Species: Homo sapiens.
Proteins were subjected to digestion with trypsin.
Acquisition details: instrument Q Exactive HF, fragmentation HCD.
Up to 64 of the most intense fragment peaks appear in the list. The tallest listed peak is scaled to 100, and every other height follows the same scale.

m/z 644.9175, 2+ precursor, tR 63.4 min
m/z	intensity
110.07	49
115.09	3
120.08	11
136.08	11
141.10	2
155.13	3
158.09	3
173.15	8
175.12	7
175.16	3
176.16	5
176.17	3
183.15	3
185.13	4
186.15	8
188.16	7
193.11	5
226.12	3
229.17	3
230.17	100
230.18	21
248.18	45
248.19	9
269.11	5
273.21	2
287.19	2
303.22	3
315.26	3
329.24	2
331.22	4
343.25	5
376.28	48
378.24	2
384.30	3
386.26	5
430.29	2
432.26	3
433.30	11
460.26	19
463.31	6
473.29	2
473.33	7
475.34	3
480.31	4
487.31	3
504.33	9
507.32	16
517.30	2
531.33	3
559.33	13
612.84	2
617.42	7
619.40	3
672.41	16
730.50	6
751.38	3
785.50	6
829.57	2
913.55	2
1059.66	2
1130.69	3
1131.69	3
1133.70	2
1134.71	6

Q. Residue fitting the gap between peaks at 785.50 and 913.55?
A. The peaks are 128.05 apart, matching glutamine (Q) with residue mass 128.06.

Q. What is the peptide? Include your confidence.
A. [TMT6plex]-TEVLLQK[TMT6plex] (99%)

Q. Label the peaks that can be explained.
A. 230.17 [intact tag], 303.22 [a1], 331.22 [b1], 376.28 [y1], 432.26 [a2], 460.26 [b2], 487.31 [y2-NH3], 504.33 [y2], 531.33 [a3], 559.33 [b3], 617.42 [y3], 672.41 [b4], 730.50 [y4], 785.50 [b5], 829.57 [y5], 913.55 [b6]

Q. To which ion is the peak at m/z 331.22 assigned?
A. m/z 331.22 is due to b1, that is, the first residue (T), charge 1+.

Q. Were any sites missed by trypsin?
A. No missed sites.